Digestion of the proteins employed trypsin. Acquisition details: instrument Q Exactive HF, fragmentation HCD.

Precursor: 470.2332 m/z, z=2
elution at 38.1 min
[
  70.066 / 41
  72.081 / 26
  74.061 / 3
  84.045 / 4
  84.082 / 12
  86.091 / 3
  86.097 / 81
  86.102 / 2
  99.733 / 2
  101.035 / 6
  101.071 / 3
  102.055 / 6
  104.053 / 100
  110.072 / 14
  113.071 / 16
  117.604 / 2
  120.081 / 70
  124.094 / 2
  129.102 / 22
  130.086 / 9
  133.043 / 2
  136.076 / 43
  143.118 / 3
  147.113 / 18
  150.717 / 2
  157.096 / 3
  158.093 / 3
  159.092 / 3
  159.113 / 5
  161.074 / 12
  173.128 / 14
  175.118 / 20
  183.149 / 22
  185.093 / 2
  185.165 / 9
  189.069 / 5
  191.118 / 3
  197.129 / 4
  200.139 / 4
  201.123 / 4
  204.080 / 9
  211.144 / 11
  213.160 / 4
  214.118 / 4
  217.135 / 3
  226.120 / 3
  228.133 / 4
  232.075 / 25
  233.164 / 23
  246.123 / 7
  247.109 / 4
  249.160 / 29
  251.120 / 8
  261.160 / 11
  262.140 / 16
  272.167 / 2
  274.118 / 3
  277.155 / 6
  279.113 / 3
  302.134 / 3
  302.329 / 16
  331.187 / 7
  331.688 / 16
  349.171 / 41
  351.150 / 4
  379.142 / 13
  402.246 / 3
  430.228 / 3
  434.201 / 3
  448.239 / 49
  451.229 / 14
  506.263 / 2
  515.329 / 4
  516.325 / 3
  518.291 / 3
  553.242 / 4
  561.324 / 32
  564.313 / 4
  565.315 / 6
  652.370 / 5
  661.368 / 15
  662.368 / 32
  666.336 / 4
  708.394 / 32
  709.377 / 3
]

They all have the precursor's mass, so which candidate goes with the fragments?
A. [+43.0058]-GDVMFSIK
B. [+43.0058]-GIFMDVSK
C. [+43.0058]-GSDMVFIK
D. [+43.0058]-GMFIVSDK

D

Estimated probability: 0.90
Ions assigned: {"imm. M": 104.053, "imm. L/I": 86.097, "imm. F": 120.081, "y4": 448.239, "y3": 349.171, "y6": 708.394, "y5": 561.324, "imm. V": 72.081, "b2": 232.075, "internal-FI-28": 233.164, "y1-18": 129.102, "y1": 147.113, "y2": 262.140, "b3": 379.142, "imm. K-17": 84.082, "internal-FI": 261.160, "y1-17": 130.086, "a2": 204.080, "internal-IV-28": 185.165, "b1": 101.035, "a3": 351.150, "internal-IV": 213.160, "y4-18": 430.228, "internal-VSD": 302.134}